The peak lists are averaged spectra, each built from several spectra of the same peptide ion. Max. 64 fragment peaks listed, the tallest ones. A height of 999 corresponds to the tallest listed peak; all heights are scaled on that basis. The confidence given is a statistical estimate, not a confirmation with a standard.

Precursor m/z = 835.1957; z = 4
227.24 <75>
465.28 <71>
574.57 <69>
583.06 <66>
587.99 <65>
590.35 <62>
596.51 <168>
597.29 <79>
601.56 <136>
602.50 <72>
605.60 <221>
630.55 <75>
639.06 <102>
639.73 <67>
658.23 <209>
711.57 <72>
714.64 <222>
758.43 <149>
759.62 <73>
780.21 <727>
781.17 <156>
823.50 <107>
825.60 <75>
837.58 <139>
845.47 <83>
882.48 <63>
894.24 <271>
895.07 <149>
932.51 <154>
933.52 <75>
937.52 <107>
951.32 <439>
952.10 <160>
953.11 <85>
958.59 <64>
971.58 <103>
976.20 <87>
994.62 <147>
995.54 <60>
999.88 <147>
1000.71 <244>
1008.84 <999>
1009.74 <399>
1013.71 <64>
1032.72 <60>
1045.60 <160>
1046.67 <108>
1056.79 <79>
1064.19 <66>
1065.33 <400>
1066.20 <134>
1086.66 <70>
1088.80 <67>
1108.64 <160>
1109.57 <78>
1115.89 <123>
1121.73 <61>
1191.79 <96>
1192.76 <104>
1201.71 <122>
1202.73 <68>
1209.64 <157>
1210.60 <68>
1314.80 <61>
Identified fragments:
y5 590.35
y7 +PA 758.43
y8 +S 845.47
y9 +S 932.51
y14^2+ 780.21
y16^2+ +DI 894.24
y17^2+ +N 951.32
y18^2+ +D 1008.84
y19^2+ +L 1065.33
y20^2+ +T 1115.89
b2 +II 227.24
b4 +TH 465.28
b7 +PNF 823.50
b8 +N 937.52
b9 +G 994.62
b10 +N 1108.64
b11 +T 1209.64
b11^2+ 605.60
y16^3+ or b11-18^2+ 596.51
y7 13C 759.62
y9 13C 933.52
b9 13C 995.54
b10 13C 1109.57
b11 13C 1210.60
Proposed peptide: IITHPNFNGNTLDNDIM[Oxidation]L[Label:13C(6)]IKL[Label:13C(6)]SSPATLNSR
Certainty: 0.99
Not ruled out: nothing close
Modifications: oxidation on M17, a heavy SILAC label on L18 and a heavy SILAC label on L21
Formula: C132[13C]12H237N41O47S
Share of listed intensity explained: 53%
Cleavages seen: 15 of 29
Residues whose order the peaks leave open: T3-H4, P5-F7, D15-I16, M17-L21, P24-A25, T26-R30

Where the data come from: Source species: Escherichia coli. The technique used to fragment the peptides was HCD. Fragments were measured at unit resolution, so match them within 0.5 m/z.